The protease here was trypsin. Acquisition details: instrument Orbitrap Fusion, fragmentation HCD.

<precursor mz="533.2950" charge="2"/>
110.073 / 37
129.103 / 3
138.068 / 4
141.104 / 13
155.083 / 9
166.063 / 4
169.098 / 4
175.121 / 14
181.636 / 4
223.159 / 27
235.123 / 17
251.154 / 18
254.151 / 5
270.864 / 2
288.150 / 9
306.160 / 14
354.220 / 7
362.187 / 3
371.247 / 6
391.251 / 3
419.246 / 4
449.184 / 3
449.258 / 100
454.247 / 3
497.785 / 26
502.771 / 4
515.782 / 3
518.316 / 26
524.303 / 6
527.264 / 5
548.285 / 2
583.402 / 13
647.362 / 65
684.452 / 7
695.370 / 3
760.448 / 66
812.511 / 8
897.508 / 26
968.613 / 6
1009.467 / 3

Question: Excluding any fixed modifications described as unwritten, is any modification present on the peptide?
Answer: No, none.

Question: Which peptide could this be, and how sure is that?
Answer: APHIEFPVR [near certain, 99%]

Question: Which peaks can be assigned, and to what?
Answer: 175.121 -> y1+; 371.247 -> y3+; 518.316 -> y4+; 647.362 -> y5+; 760.448 -> y6+; 897.508 -> y7+; 449.258 -> y7++; 497.785 -> y8++; 169.098 -> b2+; 306.160 -> b3+; 419.246 -> b4+; 548.285 -> b5+; 695.370 -> b6+; 354.220 -> y3-NH3+; 288.150 -> b3-H2O+; 141.104 -> a2+; 391.251 -> a4+; 524.303 -> p-H2O++; 223.159 -> internal-HI-CO; 235.123 -> internal-PH; 251.154 -> internal-HI; 110.073 -> imm. H

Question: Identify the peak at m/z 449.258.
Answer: What appears at m/z 449.258 is y7++, namely the last 7 residues (HIEFPVR), charge 2+.

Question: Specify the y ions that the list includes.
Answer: y1, y3, y4, y5, y6, y7 and y8.

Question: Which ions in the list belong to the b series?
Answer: b2, b3, b4, b5 and b6.

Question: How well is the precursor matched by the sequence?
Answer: Expected m/z 533.2956; deviation -1.2 ppm.